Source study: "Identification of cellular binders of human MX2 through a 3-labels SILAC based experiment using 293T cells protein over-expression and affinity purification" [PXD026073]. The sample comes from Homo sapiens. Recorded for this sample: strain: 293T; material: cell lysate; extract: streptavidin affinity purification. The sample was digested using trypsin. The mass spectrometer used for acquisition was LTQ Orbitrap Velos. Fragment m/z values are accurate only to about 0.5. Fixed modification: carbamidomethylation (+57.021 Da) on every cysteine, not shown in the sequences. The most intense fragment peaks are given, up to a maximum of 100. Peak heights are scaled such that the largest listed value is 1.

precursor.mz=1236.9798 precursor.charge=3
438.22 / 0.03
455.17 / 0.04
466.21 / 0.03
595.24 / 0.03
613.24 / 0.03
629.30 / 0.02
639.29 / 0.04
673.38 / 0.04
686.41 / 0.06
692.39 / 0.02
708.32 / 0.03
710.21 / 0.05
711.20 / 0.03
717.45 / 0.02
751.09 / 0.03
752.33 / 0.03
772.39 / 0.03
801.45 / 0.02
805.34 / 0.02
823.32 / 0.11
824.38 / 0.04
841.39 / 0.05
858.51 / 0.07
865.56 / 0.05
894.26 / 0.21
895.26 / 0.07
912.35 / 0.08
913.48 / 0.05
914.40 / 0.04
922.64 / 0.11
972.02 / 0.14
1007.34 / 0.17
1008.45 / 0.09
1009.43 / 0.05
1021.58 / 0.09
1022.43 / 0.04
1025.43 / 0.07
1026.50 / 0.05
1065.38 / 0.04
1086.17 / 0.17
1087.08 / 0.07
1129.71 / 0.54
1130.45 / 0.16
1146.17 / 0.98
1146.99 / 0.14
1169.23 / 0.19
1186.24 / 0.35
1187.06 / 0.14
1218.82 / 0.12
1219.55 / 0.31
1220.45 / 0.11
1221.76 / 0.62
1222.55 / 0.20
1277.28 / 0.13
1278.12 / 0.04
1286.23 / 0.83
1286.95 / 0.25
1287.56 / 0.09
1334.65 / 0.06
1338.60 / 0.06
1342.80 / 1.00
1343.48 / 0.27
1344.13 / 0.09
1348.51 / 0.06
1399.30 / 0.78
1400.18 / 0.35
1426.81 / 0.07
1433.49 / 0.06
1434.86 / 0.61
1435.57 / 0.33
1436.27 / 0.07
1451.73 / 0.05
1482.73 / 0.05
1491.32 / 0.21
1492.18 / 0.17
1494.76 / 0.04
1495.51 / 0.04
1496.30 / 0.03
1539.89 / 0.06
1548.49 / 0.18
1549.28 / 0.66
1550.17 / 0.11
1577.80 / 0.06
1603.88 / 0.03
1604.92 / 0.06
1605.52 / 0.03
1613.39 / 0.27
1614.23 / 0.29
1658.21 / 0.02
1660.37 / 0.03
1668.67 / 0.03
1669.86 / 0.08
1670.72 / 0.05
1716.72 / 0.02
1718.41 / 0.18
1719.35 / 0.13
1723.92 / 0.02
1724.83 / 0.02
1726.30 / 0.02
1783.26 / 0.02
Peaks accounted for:
m/z 673.38: y5
m/z 772.39: y6
m/z 922.64: y15++
m/z 972.02: y16++
m/z 1021.58: y17++
m/z 1086.17: y18++
m/z 1129.71: y19++
m/z 1186.24: y20++
m/z 1221.76: y21++
m/z 1286.23: y22++
m/z 1342.80: y23++
m/z 1399.30: y24++
m/z 1434.86: y25++
m/z 1491.32: y26++
m/z 1549.28: y27++
m/z 1613.39: y28++
m/z 1669.86: y29++
m/z 1718.41: y30++
m/z 1146.17: y30+++
m/z 613.24: b6
m/z 841.39: b8
m/z 912.35: b9
m/z 1025.43: b10
m/z 1338.60: b13
m/z 1451.73: b14
m/z 1277.28: y22-H2O++
m/z 466.21: b5-H2O
m/z 595.24: b6-H2O
m/z 710.21: b7-H2O
m/z 823.32: b8-H2O
m/z 711.20: b7-H2O iso1
m/z 824.38: b8-H2O iso1
m/z 913.48: b9 iso1
m/z 1026.50: b10 iso1
Suggested sequence: EGSPLEDLALLEALSEVVQNTENLKDEVYHILK (99%)
Mods: none
Theoretical neutral mass: 3707.9146 Da
Explained intensity: 59%
Cleavages seen: 18 of 32
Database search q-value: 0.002
Taxon: Homo sapiens
Neutral mass: 3707.918 Da
Stretches of unproven order: E1-S3, Q19-E27, Y29-K33